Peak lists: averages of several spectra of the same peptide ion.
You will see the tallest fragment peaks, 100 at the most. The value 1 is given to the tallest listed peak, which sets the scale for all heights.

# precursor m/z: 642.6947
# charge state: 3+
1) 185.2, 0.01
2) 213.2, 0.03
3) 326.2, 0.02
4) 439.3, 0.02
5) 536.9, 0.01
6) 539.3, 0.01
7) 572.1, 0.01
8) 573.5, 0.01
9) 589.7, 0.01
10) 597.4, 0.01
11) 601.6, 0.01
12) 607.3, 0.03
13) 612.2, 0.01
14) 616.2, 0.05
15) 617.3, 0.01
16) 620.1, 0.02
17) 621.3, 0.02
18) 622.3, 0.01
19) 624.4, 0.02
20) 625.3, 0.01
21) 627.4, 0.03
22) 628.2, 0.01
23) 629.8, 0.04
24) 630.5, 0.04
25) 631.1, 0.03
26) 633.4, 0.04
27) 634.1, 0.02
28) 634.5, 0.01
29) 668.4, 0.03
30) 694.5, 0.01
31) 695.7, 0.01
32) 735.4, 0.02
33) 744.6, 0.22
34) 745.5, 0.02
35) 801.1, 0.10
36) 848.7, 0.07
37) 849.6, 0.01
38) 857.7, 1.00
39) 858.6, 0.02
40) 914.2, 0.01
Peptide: VILLPHLGTNSLETQYK, 0.99
Modified residues: none | Chemical formula: C88H144N22O26 | Calculated monoisotopic mass: 1925.0622 Da | Matched intensity: 73% | Bond coverage: 5 of 16 | Species: Schizosaccharomyces pombe
Peak annotations: y(5) 668.4, y(11)^2 627.4, y(13)^2 +PH 744.6, y(14)^2 +L 801.1, y(15)^2 +L 857.7, b(2) +VI 213.2, b(12)^2 629.8, y(15)-H2O^2 848.7

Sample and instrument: The sample under study is from Schizosaccharomyces pombe. The fragmentation method was CID. Fragment tolerance: 0.5 m/z.